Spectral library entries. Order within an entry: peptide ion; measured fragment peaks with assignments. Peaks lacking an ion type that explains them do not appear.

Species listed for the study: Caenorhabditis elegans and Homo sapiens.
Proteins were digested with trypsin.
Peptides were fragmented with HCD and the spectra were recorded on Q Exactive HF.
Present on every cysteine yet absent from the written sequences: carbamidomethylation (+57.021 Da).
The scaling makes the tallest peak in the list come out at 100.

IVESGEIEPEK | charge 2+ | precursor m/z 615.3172
86.0971:93.8% = imm(L/I)
102.0554:8.9% = imm(E)
129.1025:23.1% = y1-H2O
130.0865:11.1% = y1-NH3
145.0605:3.4% = SG internal
147.1130:23.5% = y1
159.0762:6.7% = GE-CO internal
185.1650:100.0% = a2
187.0715:10.4% = GE internal
199.1079:4.0% = EP-CO internal
201.1236:9.9% = VE-CO internal
213.1599:41.9% = b2
215.1386:7.1% = EI-CO internal
227.1034:9.6% = EP internal
229.1177:12.2% = VE internal
243.1343:5.4% = EI internal
258.1444:4.0% = y2-H2O
274.1031:5.3% = ESG internal
276.1554:4.4% = y2
342.2016:3.8% = b3
373.2081:64.9% = y3
403.1465:4.9% = ESGE internal
484.2405:11.0% = y4-H2O
502.2527:10.5% = y4
744.3776:3.2% = y6
801.4056:13.5% = y7
888.4336:18.0% = y8
999.4672:8.2% = y9-H2O
1017.4746:28.9% = y9
1116.5441:6.2% = y10
Confidence: 0.99

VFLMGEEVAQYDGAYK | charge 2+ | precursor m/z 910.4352
129.1025:42.3% = y1-H2O
130.0866:18.6% = y1-NH3
136.0760:44.0% = imm(Y)
147.1131:38.3% = y1
219.1494:57.7% = a2
244.0929:45.6% = DGA internal
247.1440:100.0% = b2
310.1752:14.4% = y2
360.2281:42.7% = b3
438.2368:29.2% = y4
553.2628:10.8% = y5
716.3301:18.9% = y6
915.4223:28.9% = y8
1014.4920:16.7% = y9
1087.5195:34.7% = b10-NH3
1143.5312:11.6% = y10
1267.6210:11.7% = b11
1329.5852:28.9% = y12
1460.6223:19.7% = y13
Confidence: 0.99

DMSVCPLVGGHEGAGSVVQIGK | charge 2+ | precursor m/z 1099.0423
183.1496:11.7% = PL-CO internal
204.1342:63.1% = y2
211.1441:18.6% = PL internal
219.0798:30.1% = a2
228.1347:17.1% = VQ internal
247.0745:46.4% = b2
260.1066:11.7% = VC internal
316.0959:93.9% = b3-H2O
317.2184:56.2% = y3
334.1068:55.7% = b3
347.1381:14.4% = SVC internal
371.1747:48.9% = CPL internal
415.1641:76.8% = b4-H2O
427.2686:15.2% = y4-H2O
428.2518:25.5% = y4-NH3
433.1739:22.4% = b4
445.2767:29.8% = y4
470.2449:18.1% = VCPL internal
544.3455:25.8% = y5
575.1920:12.4% = b5-H2O
593.2065:17.1% = b5
697.8727:10.2% = y15²⁺
734.3203:12.5% = b15²⁺
802.9413:46.9% = y17²⁺
882.9573:21.9% = y18²⁺
915.5262:28.7% = y10
1044.5670:20.0% = y11
1181.6289:18.5% = y12
1238.6471:16.1% = y13
1295.6694:100.0% = y14
1394.7450:25.2% = y15
1410.6028:10.1% = b14
1604.8745:71.6% = y17
1752.8027:21.0% = b18
1764.9099:21.8% = y18
1880.8722:12.0% = b19
Confidence: 0.99